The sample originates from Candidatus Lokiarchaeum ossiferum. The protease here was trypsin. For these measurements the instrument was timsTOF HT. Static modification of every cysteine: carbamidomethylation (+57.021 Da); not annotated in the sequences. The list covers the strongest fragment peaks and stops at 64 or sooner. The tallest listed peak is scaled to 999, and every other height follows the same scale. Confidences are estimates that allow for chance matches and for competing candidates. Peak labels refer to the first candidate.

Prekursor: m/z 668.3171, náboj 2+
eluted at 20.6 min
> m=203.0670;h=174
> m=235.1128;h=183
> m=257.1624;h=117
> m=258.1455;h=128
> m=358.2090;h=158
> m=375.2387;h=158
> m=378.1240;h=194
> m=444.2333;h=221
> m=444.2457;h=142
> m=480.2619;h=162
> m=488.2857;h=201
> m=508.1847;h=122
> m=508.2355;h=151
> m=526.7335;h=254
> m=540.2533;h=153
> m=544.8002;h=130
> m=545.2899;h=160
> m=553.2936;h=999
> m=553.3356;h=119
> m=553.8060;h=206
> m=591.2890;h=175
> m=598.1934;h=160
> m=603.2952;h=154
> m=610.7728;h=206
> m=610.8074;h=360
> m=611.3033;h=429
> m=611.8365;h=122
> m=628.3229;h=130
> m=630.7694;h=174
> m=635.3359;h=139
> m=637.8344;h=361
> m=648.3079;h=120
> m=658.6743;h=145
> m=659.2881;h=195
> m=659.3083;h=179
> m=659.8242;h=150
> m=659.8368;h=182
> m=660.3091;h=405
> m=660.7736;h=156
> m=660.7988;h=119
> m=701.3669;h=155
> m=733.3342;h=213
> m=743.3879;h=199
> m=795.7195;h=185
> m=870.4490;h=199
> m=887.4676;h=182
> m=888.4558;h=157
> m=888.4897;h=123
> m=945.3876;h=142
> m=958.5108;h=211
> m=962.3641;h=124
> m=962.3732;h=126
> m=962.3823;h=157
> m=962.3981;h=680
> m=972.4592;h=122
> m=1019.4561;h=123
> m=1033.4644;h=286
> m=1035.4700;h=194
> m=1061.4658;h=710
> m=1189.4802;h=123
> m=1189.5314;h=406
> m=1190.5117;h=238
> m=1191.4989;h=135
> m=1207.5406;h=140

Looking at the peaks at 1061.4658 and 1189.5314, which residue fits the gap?
The difference is 128.0656, which corresponds to glutamine (Q), residue mass 128.0586.

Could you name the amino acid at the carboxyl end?
Lysine (K)

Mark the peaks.
y10++ (553.2936), b10 (1061.4658), b9 (962.3981), y11++ 13C (611.3033), b11 (1189.5314), y11++ (610.8074), y8++ (444.2333), b7 (733.3342), y9 (958.5108), y4 (488.2857), y8-NH3 (870.4490), b3 (378.1240), y8 (887.4676), precursor-H2O++ (659.3083), a2 (203.0670), b9-NH3 (945.3876), y2-NH3 (258.1455), y2-H2O (257.1624)

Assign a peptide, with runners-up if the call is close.
DDFAGARDNVQK
Conf.: almost certain, 99%
Next best: none close

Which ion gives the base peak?
For m/z 553.2936, the assignment is y10++: the last 10 residues (FAGARDNVQK), charge 2+.

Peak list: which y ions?
y4, y8, y9, y10 and y11.

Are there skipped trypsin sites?
Uncut after R7; total 1.

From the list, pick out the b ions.
b3, b7, b9, b10 and b11.